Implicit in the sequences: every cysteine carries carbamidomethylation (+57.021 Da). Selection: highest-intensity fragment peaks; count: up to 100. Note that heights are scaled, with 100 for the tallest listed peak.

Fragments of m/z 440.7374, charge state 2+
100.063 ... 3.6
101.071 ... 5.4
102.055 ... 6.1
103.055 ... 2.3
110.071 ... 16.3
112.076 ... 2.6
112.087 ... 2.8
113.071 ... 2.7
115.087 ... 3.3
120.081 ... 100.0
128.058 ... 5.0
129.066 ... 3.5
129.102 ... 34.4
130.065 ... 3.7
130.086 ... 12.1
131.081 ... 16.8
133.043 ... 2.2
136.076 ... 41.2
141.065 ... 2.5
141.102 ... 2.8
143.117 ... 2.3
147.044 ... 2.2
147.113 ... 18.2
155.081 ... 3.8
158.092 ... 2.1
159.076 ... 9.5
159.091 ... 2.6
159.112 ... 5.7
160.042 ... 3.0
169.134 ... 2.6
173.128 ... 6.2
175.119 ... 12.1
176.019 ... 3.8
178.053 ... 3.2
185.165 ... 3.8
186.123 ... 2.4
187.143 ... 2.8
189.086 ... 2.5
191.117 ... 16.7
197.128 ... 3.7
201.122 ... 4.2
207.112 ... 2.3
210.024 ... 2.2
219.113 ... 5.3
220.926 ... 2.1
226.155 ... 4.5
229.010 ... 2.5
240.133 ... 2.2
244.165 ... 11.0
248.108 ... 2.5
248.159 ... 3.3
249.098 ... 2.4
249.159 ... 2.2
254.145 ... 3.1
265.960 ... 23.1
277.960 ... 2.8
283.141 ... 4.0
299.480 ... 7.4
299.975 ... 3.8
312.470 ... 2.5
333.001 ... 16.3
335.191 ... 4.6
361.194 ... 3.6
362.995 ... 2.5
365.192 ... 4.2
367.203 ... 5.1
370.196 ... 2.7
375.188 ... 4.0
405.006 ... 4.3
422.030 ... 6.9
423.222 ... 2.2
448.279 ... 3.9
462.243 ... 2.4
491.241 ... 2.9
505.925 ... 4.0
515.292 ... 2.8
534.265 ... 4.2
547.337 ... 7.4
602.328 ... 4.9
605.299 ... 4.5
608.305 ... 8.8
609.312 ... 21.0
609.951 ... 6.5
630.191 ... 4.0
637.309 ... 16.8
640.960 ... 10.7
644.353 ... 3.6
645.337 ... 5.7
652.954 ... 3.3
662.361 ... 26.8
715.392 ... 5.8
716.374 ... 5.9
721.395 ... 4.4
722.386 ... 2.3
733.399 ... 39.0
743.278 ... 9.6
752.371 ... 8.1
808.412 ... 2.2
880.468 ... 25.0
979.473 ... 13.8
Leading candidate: FADRFPK
Est. probability: 0.99
Runners-up: -
Modifications: none; Elemental formula: C42H61N11O10; Calculated monoisotopic mass: 879.4603 Da; Precursor mass error: -0.0 ppm; Share of listed intensity explained: 47%; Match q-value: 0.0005
Explained peaks: 120.081 (F immonium), 733.399 (y6), 129.102 (y1-H2O), 662.361 (y5), 880.468 (precursor), 609.312 (a5), 147.113 (y1), 637.309 (b5), 191.117 (a2), 130.086 (y1-NH3), 244.165 (y2), 547.337 (y4), 716.374 (y6-NH3), 715.392 (y6-H2O), 645.337 (y5-NH3), 219.113 (b2), 367.203 (y6^2+), 226.155 (y2-H2O), 644.353 (y5-H2O), 112.087 (R-NH3 immonium)

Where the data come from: The protease used was trypsin. Processing: isotope clusters collapsed and converted to charge 1; other peaks left as measured.